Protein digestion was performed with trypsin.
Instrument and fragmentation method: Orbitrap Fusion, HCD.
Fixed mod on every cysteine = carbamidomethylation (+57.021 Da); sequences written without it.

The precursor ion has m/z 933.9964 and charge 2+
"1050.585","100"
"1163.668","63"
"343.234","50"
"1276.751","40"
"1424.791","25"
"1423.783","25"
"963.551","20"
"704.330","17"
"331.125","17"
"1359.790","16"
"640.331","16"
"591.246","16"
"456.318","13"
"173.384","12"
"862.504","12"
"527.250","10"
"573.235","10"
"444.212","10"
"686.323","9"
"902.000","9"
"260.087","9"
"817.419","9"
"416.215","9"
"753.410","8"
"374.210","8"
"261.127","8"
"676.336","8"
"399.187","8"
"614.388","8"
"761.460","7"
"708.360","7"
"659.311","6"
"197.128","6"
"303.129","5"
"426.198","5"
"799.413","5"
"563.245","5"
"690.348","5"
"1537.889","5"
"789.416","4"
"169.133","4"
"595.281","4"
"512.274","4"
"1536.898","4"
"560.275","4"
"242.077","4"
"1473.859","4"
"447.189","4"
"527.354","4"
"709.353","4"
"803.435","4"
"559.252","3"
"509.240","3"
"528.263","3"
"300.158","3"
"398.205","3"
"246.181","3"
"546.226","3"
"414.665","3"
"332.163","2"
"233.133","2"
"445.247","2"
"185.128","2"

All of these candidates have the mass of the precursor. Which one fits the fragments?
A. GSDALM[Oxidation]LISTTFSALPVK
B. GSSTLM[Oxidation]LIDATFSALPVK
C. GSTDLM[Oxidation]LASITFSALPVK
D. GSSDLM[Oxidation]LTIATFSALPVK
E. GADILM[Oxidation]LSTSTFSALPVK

A; GSDALM[Oxidation]LISTTFSALPVK. The b and y ion matches total 18 for A, 7 for B, 7 for C, 7 for D and 9 for E.

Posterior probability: 99%
Annotation: 246.181 is y2, 343.234 is y3, 456.318 is y4, 527.354 is y5, 614.388 is y6, 761.460 is y7, 862.504 is y8, 963.551 is y9, 1050.585 is y10, 1163.668 is y11, 1276.751 is y12, 1423.783 is y13, 260.087 is b3, 331.125 is b4, 444.212 is b5, 591.246 is b6, 704.330 is b7, 817.419 is b8, 1359.790 is y13-CH4SO, 242.077 is b3-H2O, 426.198 is b5-H2O, 527.250 is b6-CH4SO, 573.235 is b6-H2O, 640.331 is b7-CH4SO, 686.323 is b7-H2O, 753.410 is b8-CH4SO, 303.129 is a4, 416.215 is a5, 676.336 is a7, 789.416 is a8, 902.000 is p-CH4SO++, 169.133 is int. PV-CO, 185.128 is int. AL, 197.128 is int. PV, 233.133 is int. LM[Oxidation]-CO, 261.127 is int. LM[Oxidation], 300.158 is int. DAL, 332.163 is int. ALM[Oxidation], 374.210 is int. LM[Oxidation]L, 445.247 is int. ALM[Oxidation]L, 447.189 is int. DALM[Oxidation], 1424.791 is y13 M+1